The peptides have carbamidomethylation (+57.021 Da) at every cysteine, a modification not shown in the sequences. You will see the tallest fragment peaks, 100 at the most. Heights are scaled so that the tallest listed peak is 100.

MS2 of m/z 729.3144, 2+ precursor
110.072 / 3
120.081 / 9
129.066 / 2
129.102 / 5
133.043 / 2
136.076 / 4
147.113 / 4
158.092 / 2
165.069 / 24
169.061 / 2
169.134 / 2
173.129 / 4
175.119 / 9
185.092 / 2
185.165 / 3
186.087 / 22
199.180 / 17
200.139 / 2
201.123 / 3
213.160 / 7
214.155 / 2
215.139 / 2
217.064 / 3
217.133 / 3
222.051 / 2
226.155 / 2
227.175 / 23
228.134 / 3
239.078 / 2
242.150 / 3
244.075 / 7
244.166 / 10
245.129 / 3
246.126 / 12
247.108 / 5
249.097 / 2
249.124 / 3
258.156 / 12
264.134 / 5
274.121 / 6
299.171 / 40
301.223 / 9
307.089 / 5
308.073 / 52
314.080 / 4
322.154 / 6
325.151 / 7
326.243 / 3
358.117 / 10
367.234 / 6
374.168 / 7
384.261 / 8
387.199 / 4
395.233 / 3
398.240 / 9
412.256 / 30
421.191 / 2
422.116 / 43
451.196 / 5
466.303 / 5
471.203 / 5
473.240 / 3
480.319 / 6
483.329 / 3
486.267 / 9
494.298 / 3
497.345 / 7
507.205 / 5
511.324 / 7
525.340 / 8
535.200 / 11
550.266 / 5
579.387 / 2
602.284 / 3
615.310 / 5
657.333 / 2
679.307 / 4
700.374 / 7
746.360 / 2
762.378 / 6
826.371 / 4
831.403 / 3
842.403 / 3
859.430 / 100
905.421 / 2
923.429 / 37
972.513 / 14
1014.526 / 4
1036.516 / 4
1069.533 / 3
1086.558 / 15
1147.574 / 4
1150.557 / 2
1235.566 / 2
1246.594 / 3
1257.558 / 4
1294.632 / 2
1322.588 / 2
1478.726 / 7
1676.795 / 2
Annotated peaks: y1 +R at 175.119, y2 +M(ox) at 322.154, y3 +E at 451.196, y4 +V at 550.266, y5 +E at 679.307, y6 +F at 826.371, y7 +P at 923.429, y8 +L at 1036.516, y9 +N at 1150.557, b2 +M(ox)C at 308.073, b3 +N at 422.116, b4 +L at 535.200, y1-NH3 at 158.092, y2-CH4SO at 258.156, y3-CH4SO at 387.199, y4-CH4SO at 486.267, y5-CH4SO at 615.310, y6-CH4SO at 762.378, y7-CH4SO at 859.430, y7-H2O at 905.421, y8-CH4SO at 972.513, y9-CH4SO at 1086.558, y10-CH4SO at 1246.594, b2-CH4SO at 244.075, b3-CH4SO at 358.117, b4-CH4SO at 471.203, a4 at 507.205, PFE internal at 374.168, PFEV internal at 473.240, PFEVE internal at 602.284, Imm-F at 120.081, Imm-C(cam) at 133.043
Rank 1: M(ox)CNLPFEVEM(ox)R
ID confidence: 0.99
Intensity explained: 50%
Bond coverage: 9 of 10
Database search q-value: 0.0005

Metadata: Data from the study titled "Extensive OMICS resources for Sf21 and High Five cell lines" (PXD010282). The study covers Spodoptera frugiperda and Trichoplusia ni. Conditions of this sample: strain: Sf21; material: cells; extract: tryptic peptides, high pH reversed-phase prefractionated; method: MaxQuant Andromeda peak list, HCD FTMS. Peptides were produced with trypsin as the protease. Fragments with a clear isotope pattern were recalculated as singly charged ions.